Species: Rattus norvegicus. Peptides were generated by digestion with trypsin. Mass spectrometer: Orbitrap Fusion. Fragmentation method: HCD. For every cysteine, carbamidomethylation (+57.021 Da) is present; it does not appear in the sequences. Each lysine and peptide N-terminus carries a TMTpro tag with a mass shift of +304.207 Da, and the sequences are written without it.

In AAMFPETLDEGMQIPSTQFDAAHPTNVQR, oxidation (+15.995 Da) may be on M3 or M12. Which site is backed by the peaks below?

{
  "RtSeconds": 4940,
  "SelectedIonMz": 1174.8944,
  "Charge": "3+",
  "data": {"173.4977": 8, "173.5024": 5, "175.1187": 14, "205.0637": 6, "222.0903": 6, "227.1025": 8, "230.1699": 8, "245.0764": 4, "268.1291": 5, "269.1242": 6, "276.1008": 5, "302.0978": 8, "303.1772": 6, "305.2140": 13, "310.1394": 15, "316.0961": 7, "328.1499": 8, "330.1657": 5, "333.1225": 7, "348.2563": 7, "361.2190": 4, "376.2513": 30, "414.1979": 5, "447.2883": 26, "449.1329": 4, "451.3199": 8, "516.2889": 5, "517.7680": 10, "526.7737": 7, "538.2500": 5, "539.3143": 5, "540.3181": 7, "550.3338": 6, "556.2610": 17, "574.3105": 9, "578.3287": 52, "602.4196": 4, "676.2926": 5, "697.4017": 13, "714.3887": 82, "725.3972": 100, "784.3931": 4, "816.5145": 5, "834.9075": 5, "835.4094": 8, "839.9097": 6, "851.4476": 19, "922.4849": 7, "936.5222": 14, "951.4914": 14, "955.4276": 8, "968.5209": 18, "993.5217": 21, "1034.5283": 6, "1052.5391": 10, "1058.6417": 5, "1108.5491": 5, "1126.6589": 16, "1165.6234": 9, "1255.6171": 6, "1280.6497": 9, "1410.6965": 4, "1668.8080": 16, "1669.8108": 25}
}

Putting the modification on M12 matches b(3)+ at 578.3287, b(4)+ at 725.3972 and b(6)+ at 951.4914; putting it on M3 does not. The site of modification is M12; the peptide is AAMFPETLDEGM[Oxidation]QIPSTQFDAAHPTNVQR.

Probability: 0.90
Fragment annotation:
m/z 175.1187: y(1)+
m/z 205.0637: int GM[Oxidation]
m/z 227.1025: int PE
m/z 245.0764: int DE
m/z 276.1008: int M[Oxidation]Q
m/z 302.0978: int DEG
m/z 303.1772: y(2)+
m/z 305.2140: cleaved tag
m/z 310.1394: int PET-H2O
m/z 328.1499: int PET
m/z 330.1657: int TLD
m/z 333.1225: int GM[Oxidation]Q
m/z 348.2563: a(1)+
m/z 376.2513: b(1)+
m/z 414.1979: int PSTQ
m/z 447.2883: b(2)+
m/z 449.1329: int DEGM[Oxidation]
m/z 516.2889: y(4)+
m/z 550.3338: a(3)+
m/z 556.2610: int PETLD
m/z 578.3287: b(3)+
m/z 676.2926: int PSTQFD
m/z 697.4017: a(4)+
m/z 714.3887: y(6)+
m/z 725.3972: b(4)+
m/z 834.9075: y(15)++
m/z 835.4094: y(15)++ iso1
m/z 851.4476: y(7)+
m/z 922.4849: y(8)+
m/z 951.4914: b(6)+
m/z 993.5217: y(9)+
m/z 1034.5283: b(7)-H2O+
m/z 1052.5391: b(7)+
m/z 1108.5491: y(10)+
m/z 1165.6234: b(8)+
m/z 1255.6171: y(11)+
m/z 1280.6497: b(9)+
m/z 1668.8080: y(15)+
m/z 1669.8108: y(15)+ iso1